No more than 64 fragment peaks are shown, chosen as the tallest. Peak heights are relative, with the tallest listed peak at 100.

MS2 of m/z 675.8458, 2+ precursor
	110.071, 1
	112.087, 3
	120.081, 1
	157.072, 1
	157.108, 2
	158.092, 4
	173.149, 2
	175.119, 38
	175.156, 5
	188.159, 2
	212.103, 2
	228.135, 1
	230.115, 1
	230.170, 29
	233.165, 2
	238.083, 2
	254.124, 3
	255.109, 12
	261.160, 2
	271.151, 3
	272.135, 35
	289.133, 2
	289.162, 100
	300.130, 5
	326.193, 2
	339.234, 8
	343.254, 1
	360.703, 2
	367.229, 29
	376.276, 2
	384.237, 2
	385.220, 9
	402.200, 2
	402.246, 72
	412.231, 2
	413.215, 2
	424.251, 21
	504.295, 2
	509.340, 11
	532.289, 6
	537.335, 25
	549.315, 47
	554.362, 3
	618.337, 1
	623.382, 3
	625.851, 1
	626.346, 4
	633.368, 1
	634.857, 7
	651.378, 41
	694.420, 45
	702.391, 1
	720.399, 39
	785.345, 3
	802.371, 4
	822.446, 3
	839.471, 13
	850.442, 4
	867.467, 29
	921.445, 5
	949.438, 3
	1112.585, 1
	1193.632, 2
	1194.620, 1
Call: [+229.1629]-HGINC[+47.9847]FINR
Match confidence: 90%
Alternatives: none found
Modifications: a TMT 6/10/11-plex tag on the N-terminus and trioxidation on C5; Chemical formula: C54[13C]4H92N17[15N]O17S; Error: +4.2 ppm; Explained intensity: 71%; Backbone bonds with an ion: 8 of 8; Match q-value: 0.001; Precursor neutral mass: 1349.677 Da
Assigned peaks:
	110.071, 1 [immonium H]
	112.087, 3 [immonium R-NH3]
	120.081, 1 [immonium F]
	157.072, 1 [?]
	157.108, 2 [y1-H2O]
	158.092, 4 [y1-NH3]
	173.149, 2 [?]
	175.119, 38 [y1]
	175.156, 5 [?]
	188.159, 2 [?]
	212.103, 2 [?]
	228.135, 1 [int IN]
	230.115, 1 [?]
	230.170, 29 [cleaved tag]
	233.165, 2 [int FI-CO]
	238.083, 2 [?]
	254.124, 3 [?]
	255.109, 12 [?]
	261.160, 2 [int FI]
	271.151, 3 [y2-H2O]
	272.135, 35 [y2-NH3]
	289.133, 2 [?]
	289.162, 100 [y2]
	300.130, 5 [?]
	326.193, 2 [b4++]
	339.234, 8 [a1]
	343.254, 1 [?]
	360.703, 2 [?]
	367.229, 29 [b1]
	376.276, 2 [?]
	384.237, 2 [y3-H2O]
	385.220, 9 [y3-NH3]
	402.200, 2 [?]
	402.246, 72 [y3]
	412.231, 2 [?]
	413.215, 2 [?]
	424.251, 21 [b2]
	504.295, 2 [?]
	509.340, 11 [a3]
	532.289, 6 [y4-NH3]
	537.335, 25 [b3]
	549.315, 47 [y4]
	554.362, 3 [?]
	618.337, 1 [?]
	623.382, 3 [a4]
	625.851, 1 [?]
	626.346, 4 [?]
	633.368, 1 [b4-H2O]
	634.857, 7 [?]
	651.378, 41 [b4]
	694.420, 45 [?]
	702.391, 1 [?]
	720.399, 39 [?]
	785.345, 3 [b5-NH3]
	802.371, 4 [b5]
	822.446, 3 [?]
	839.471, 13 [?]
	850.442, 4 [?]
	867.467, 29 [?]
	921.445, 5 [a6]
	949.438, 3 [b6]
	1112.585, 1 [?]
	1193.632, 2 [?]
	1194.620, 1 [?]

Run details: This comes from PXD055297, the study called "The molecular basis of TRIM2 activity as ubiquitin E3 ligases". The study's record names Homo sapiens and Mus musculus. Conditions of this sample: method: TMT isobaric labelling, high pH reversed-phase fractionation, nanoLC-MS/MS DDA; fraction: fraction 11. Protein digestion was performed with trypsin. The fragmentation method was HCD.